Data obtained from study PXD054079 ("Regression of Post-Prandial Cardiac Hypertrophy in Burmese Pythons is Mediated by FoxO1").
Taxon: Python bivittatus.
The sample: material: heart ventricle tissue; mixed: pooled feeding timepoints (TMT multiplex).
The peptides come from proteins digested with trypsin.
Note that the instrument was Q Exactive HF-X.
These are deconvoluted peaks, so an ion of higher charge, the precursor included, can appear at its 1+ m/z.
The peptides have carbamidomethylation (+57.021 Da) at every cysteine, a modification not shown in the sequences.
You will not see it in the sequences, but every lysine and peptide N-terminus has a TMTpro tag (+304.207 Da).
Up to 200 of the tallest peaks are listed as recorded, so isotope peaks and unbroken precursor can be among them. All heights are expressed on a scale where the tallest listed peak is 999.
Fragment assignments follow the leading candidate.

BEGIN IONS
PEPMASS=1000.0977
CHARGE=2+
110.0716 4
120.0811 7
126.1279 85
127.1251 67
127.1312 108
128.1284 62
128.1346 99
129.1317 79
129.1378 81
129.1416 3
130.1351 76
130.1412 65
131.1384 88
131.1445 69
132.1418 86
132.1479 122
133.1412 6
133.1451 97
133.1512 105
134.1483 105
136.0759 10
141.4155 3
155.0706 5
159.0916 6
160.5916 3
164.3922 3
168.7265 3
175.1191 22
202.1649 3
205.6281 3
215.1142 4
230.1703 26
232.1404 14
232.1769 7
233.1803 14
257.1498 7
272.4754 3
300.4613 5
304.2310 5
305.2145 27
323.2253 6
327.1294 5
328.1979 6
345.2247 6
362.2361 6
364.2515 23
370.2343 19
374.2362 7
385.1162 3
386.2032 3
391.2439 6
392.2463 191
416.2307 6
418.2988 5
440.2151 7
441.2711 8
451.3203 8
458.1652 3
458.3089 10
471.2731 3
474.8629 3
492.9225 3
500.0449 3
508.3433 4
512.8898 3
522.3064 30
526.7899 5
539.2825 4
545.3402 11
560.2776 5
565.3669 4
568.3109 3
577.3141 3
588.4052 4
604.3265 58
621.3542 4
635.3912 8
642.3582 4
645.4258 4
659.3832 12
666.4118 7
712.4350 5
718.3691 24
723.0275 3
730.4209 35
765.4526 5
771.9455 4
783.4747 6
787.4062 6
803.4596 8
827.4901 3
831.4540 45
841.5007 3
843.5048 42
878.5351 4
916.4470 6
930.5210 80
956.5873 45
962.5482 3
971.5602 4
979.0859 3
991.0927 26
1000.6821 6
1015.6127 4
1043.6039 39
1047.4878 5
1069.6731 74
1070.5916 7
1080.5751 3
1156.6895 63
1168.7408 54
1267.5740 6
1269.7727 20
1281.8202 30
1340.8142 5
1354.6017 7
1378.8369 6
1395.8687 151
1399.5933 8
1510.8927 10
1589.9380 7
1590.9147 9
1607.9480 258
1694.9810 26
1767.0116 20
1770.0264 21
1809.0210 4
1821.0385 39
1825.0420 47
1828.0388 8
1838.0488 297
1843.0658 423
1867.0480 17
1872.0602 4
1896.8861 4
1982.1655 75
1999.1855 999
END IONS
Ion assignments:
126.13	tag reporter
127.13	tag reporter
127.13	tag reporter
128.13	tag reporter
128.13	tag reporter
129.13	tag reporter
129.14	tag reporter
129.14	tag reporter
130.14	tag reporter
130.14	tag reporter
131.14	tag reporter
131.14	tag reporter
132.14	tag reporter
132.15	tag reporter
133.14	tag reporter
133.15	tag reporter
133.15	tag reporter
134.15	tag reporter
175.12	y1+
215.11	y2-NH3+
232.14	y2+
305.21	intact tag
327.13	internal PDN
328.20	y3-NH3+
345.22	y3+
364.25	a1+
386.20	internal LANS
392.25	b1+
440.22	internal PDNL
458.31	y4+
539.28	internal PDNLV
545.34	y5+
604.33	b3+
642.36	y6-NH3+
659.38	y6+
718.37	b4+
730.42	y7+
803.46	a5+
831.45	b5+
843.50	y8+
930.52	b6+
956.59	y9+
991.09	precursor-H2O++
1015.61	a7+
1043.60	b7+
1069.67	y10+
1156.69	b8+
1168.74	y11+
1269.77	b9+
1281.82	y12+
1340.81	b10+
1378.84	y13-NH3+
1395.87	y13+
1510.89	y14+
1589.94	y15-H2O+
1590.91	y15-NH3+
1607.95	y15+
1999.19	precursor+
Matches:
1) SPDNLVLLLANSIIGR (99%)
Theoretical neutral mass: 1998.1798 Da; Error: +0.5 ppm; Share of listed intensity explained: 74%; Backbone bonds with an ion: 15 of 15; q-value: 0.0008; Protein match: Cytochrome b-c1 complex subunit 1, mitochondrial (LOC103055348, A0A9F2MWI5); Location: 299-314; Species: Python bivittatus; Specificity: one end was not made by the enzyme; Order taken from the database: none